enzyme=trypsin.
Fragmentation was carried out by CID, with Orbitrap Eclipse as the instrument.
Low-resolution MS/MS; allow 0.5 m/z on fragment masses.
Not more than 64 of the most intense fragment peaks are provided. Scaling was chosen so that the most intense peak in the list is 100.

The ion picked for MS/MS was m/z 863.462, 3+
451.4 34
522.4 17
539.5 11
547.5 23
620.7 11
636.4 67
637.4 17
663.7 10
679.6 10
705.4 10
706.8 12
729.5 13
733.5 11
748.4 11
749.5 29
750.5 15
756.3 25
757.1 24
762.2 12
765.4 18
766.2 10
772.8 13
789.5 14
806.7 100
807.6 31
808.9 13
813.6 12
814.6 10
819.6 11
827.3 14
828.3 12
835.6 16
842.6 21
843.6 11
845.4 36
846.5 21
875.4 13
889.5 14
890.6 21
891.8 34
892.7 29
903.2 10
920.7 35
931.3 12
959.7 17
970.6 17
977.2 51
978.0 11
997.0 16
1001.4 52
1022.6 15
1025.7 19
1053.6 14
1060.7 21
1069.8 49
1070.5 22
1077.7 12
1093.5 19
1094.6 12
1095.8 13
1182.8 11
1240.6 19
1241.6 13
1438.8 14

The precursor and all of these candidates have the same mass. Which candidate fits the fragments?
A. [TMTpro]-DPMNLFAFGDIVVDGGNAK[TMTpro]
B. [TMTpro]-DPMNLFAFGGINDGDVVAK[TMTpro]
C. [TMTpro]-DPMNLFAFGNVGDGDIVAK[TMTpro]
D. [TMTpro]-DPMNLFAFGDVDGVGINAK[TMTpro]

Best fit: D
For the b and y ions, the match counts are 11 for A, 11 for B, 10 for C and 14 for D.

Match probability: 99%
Ions assigned:
y1 +K[TMTpro]: 451.4
y2 +A: 522.4
y3 +N: 636.4
y4 +I: 749.5
y5 +G: 806.7
y8 +DGV: 1077.7
y8++: 539.5
y12++: 748.4
b5: 875.4
b6 +F: 1022.6
b7 +A: 1093.5
b8 +F: 1240.6
b11++ +GDV: 756.3
b13++ +DG: 842.6
b14++ +V: 891.8
b15++ +G: 920.7
b16++ +I: 977.2
b18++ +NA: 1069.8
y5-NH3: 789.5
b18-H2O++ or y8-NH3: 1060.7
y3 iso1: 637.4
y4 iso1: 750.5
y5 iso1: 807.6
b7 iso1: 1094.6
b8 iso1: 1241.6